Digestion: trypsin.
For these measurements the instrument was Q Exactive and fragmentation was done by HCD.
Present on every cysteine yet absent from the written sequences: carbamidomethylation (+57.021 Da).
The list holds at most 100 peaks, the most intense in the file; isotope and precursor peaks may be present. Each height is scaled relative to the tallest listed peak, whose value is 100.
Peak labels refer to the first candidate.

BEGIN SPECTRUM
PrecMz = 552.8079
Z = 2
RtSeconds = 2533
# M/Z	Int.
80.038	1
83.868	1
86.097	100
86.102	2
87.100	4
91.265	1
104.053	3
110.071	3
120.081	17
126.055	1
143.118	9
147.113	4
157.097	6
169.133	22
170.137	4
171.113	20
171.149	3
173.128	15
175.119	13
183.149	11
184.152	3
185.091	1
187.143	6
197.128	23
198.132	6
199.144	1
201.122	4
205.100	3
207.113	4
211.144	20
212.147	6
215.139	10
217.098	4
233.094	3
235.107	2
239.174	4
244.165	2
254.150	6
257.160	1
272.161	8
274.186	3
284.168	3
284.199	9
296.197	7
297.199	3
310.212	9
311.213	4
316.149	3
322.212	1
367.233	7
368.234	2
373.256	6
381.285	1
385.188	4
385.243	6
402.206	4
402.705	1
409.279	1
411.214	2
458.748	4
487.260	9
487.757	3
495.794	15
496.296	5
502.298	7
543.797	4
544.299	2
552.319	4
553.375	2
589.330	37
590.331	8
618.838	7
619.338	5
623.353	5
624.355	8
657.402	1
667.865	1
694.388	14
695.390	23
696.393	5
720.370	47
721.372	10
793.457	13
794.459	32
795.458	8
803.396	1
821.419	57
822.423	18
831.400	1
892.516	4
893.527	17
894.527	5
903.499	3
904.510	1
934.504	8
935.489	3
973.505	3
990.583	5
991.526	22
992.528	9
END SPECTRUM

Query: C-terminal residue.
It is arginine (R).

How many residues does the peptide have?
10 residues long.

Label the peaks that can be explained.
175.12: y(1) +R
274.19: y(2) +V
373.26: y(3) +V
502.30: y(4) +E
589.33: y(5) +S
720.37: y(6) +M
821.42: y(7) +T
411.21: y(7)²⁺
934.50: y(8) +L
991.53: y(9) +G
171.11: b(2) +LG
284.20: b(3) +L
385.24: b(4) +T
257.16: y(2)-NH3
402.21: y(7)-H2O²⁺
458.75: y(8)-H2O²⁺
973.51: y(9)-H2O
487.26: y(9)-H2O²⁺
367.23: b(4)-H2O
143.12: a(2)
543.80: precursor-H2O²⁺
171.15: int. VV-CO
187.14: int. LT-CO
197.13: int. LT-H2O
199.14: int. VV
205.10: int. TM-CO
215.14: int. LT
233.09: int. TM
254.15: int. GLT-H2O
272.16: int. GLT
316.15: int. SEV
86.10: imm L/I
104.05: imm M
87.10: imm L/I+i
198.13: int. LT-H2O+i
368.23: b(4)-H2O+i
402.71: y(7)-H2O²⁺+i
487.76: y(9)-H2O²⁺+i
544.30: precursor-H2O²⁺+i
590.33: y(5)+i
721.37: y(6)+i
822.42: y(7)+i
992.53: y(9)+i

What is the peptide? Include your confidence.
LGLTMSEVVR (prob. 99%)
Probable second peptide in the scan: LPVVAATIYR/2 at m/z 551.83, with b(2) 211.14, b(3) 310.21, b(4) 409.28, y(5) 623.35, y(6) 694.39, y(7) 793.46